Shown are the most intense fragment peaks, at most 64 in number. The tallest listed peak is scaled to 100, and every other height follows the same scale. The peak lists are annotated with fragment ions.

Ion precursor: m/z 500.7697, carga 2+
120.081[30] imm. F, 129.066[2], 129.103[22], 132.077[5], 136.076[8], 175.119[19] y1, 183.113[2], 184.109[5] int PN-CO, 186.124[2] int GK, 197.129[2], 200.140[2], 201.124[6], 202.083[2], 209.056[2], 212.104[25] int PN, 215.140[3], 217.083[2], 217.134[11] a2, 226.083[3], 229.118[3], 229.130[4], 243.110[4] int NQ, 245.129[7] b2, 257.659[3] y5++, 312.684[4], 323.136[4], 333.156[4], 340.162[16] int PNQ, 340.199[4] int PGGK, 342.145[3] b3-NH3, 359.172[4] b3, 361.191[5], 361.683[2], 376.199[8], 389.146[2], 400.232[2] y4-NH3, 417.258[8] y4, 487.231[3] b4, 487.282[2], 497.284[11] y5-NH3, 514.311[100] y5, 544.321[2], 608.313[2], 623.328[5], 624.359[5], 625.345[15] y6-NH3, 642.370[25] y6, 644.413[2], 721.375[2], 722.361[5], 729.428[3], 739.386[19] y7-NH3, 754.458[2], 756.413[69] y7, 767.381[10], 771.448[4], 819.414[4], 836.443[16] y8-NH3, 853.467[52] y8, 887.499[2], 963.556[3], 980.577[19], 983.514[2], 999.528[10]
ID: FPNQPGGKR (secure)
PTMs: none
Molecular formula: C44H69N15O12
Cleavages seen: 6 of 8
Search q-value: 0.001
Observed mass: 999.525 Da

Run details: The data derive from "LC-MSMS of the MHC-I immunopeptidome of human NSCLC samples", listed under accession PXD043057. The specimen is from Homo sapiens. Sample details: material: lung tumor tissue; clinical group: non-small cell lung carcinoma; extract: MHC class I immunoprecipitation (W6/32), eluted peptides. Keep in mind that nobody digested this sample with a protease before measuring it. The mass spectrometer was orbitrap.